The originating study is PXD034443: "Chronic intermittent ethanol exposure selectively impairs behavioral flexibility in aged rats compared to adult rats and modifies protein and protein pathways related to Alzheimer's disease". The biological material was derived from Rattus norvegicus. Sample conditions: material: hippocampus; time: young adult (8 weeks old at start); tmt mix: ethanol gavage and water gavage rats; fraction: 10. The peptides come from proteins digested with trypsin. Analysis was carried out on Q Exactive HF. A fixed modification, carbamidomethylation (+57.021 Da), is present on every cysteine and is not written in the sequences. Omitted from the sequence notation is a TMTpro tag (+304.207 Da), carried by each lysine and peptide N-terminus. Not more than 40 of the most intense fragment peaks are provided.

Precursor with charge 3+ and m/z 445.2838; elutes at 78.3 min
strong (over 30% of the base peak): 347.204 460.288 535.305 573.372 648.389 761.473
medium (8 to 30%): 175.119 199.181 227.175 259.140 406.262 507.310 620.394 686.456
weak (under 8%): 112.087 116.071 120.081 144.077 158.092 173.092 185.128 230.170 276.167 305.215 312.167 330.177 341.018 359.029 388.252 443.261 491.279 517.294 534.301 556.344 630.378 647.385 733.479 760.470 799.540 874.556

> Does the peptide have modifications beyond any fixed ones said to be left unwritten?
None.

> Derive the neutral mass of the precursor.
The value is 1332.830 Da, the product of (m/z − 1.00728) and 3.

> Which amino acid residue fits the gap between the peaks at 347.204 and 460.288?
Peak-to-peak difference 113.084; matches leucine or isoleucine (L/I), residue mass 113.084.

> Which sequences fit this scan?
TEIIILATR
Match confidence: 99%

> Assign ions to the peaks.
112.087 [imm. R-NH3], 158.092 [y1-NH3], 173.092 [int. AT], 175.119 [y1], 185.128 [int. LA], 199.181 [int. II-CO], 227.175 [int. II], 259.140 [y2-NH3], 276.167 [y2], 305.215 [cleaved tag], 330.177 [y3-NH3], 347.204 [y3], 406.262 [b1], 443.261 [y4-NH3], 460.288 [y4], 507.310 [a2], 517.294 [b2-H2O], 535.305 [b2], 556.344 [y5-NH3], 573.372 [y5], 620.394 [a3], 630.378 [b3-H2O], 648.389 [b3], 686.456 [y6], 733.479 [a4], 761.473 [b4], 799.540 [y7], 874.556 [b5]

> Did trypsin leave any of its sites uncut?
None were missed.

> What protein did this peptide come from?
Small ribosomal subunit protein uS3 (Rps3, P62909), residues 46 to 54 (other genes whose proteins hold it: 1).